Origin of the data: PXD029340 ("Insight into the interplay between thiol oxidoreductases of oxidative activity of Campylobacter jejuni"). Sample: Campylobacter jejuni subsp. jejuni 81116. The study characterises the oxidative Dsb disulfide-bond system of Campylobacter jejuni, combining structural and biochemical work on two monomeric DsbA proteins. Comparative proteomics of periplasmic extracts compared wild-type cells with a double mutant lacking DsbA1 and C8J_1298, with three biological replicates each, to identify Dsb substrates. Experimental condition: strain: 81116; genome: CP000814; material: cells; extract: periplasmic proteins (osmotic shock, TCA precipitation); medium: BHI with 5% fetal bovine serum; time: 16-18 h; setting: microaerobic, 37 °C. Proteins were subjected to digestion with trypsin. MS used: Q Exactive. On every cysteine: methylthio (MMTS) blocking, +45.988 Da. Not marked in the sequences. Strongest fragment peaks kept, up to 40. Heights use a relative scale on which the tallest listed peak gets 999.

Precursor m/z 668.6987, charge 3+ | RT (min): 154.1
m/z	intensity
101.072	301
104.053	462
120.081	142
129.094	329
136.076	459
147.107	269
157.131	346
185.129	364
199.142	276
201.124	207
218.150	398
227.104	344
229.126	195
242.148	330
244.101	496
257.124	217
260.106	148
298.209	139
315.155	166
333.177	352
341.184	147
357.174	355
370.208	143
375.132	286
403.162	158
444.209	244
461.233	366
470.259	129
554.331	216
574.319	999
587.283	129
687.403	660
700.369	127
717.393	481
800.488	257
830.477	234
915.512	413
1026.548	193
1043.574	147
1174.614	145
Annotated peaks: y2 +AK at 218.150; y3 +D at 333.177; y4 +Q at 461.233; y5 +L at 574.319; y6 +I at 687.403; y7 +L at 800.488; y8 +D at 915.512; y9 +Q at 1043.574; y10 +M at 1174.614; b2 +AL at 185.129; b5 +IQQ at 554.331; b6 +Y at 717.393; b7 +I at 830.477; y2-NH3 at 201.124; y4-NH3 at 444.209; y9-NH3 at 1026.548; b6-NH3 at 700.369; a2 at 157.131; int IQ at 242.148; int QQ at 257.124; int MQ at 260.106; int IQQ at 370.208; int MQD at 375.132; int QDLI at 470.259; immonium Q at 101.072; immonium M at 104.053; immonium Y at 136.076
Top candidate: ALIQQYIMQDLILQDAK
Probability: 0.85
Other candidates: ALLQQYIMQDLILQDAK (0.10)
Modified residues: none
Formula: C90H150N22O27S
Monoisotopic mass: 2003.0761 Da
Matched intensity: 73%
Bonds covered: 12 of 16
Protein match: Putative peptidyl-prolyl cis-trans isomerase Cbf2 (cbf2, Q0PAS1)
Taxon: Campylobacter jejuni